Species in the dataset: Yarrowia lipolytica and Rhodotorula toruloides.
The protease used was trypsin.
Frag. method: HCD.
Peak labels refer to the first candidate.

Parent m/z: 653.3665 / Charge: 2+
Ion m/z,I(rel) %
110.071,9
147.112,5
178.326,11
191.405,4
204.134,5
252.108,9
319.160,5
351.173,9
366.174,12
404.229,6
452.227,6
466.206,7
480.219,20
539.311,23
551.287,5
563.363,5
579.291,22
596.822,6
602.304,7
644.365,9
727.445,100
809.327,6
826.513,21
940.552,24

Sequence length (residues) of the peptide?
Length: 11 residues.

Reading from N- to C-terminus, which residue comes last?
Arginine [R].

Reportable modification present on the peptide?
No, none.

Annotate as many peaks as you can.
727.445: y6, 940.552: y8, 539.311: y9++, 579.291: b5, 826.513: y7, 480.219: b4, 366.174: b3, 644.365: precursor-H2O++, 252.108: int(HN), 110.071: imm H, 466.206: int(DHNV), 452.227: a4, 596.822: y10++, 404.229: y3

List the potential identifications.
LDHNVPIITQR
How sure: 99%

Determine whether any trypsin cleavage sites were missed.
Count: 0.

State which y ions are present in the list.
y3, y6, y7, y8, y9 and y10.